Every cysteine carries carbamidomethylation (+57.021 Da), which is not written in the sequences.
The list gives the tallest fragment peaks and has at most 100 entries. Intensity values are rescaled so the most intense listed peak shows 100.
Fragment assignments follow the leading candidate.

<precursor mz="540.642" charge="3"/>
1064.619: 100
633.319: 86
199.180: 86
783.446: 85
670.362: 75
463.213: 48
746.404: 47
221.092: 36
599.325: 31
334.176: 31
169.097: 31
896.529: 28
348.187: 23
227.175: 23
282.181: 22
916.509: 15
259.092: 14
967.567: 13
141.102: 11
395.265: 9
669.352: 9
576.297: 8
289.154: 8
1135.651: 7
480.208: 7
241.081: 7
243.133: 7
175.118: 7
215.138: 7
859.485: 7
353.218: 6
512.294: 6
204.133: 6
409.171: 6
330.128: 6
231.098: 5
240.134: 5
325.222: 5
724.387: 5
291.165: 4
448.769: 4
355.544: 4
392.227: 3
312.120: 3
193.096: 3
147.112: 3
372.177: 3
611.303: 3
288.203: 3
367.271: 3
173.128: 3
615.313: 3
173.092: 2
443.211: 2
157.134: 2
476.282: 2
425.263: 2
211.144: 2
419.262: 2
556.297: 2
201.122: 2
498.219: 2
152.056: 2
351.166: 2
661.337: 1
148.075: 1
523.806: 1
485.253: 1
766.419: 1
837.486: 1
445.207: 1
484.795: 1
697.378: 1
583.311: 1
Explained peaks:
| m/z | ion |
|---|---|
| 141.102 | internal AP-CO |
| 169.097 | internal AP |
| 175.118 | y1 |
| 199.180 | a2 |
| 215.138 | internal IE-CO |
| 227.175 | b2 |
| 231.098 | internal EE-CO |
| 240.134 | internal APA |
| 241.081 | internal EE-H2O |
| 243.133 | internal IE |
| 259.092 | internal EE |
| 282.181 | internal PAI |
| 288.203 | y2 |
| 312.120 | internal EEA-H2O |
| 330.128 | internal EEA |
| 353.218 | internal APAI |
| 372.177 | internal IEE |
| 392.227 | y7^2+ |
| 395.265 | internal PAII |
| 425.263 | y3 |
| 443.211 | internal IEEA |
| 448.769 | y8^2+ |
| 512.294 | y4 |
| 523.806 | y10-H2O^2+ |
| 556.297 | b5 |
| 599.325 | y5 |
| 670.362 | y6 |
| 697.378 | y13^2+ |
| 724.387 | b7 |
| 766.419 | y7-NH3 |
| 783.446 | y7 |
| 896.529 | y8 |
| 967.567 | y9 |
| 1064.619 | y10 |
| 1135.651 | y11 |
Putative peptide: IIEEAPAIIASSHIR
Confidence: 99%
Competing matches: none
Modifications: none | Molecular formula: C72H122N20O22 | Theoretical neutral mass: 1618.9043 Da | Share of listed intensity explained: 61% | Bond coverage: 12 of 14 | Protein match: Acetyl-CoA carboxylase (pod-2, H2L0M0) | Organism: Caenorhabditis elegans | Precursor neutral mass: 1618.904 Da | Order not shown by the fragments: none

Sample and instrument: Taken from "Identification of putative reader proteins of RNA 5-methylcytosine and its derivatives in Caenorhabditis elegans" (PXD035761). The sample derives from Caenorhabditis elegans. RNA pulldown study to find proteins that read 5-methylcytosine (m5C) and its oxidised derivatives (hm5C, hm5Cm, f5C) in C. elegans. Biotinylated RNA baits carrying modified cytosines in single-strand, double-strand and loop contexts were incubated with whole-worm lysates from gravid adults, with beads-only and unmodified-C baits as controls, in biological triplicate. Recorded for this sample: material: whole worm lysate, RNA bait pulldown; time: gravid adult; medium: NGM plates with E. coli HB101. Peptides were generated by digestion with trypsin. These spectra were measured on Q Exactive. Fragment m/z values are singly charged equivalents where a charge could be assigned, and as recorded otherwise.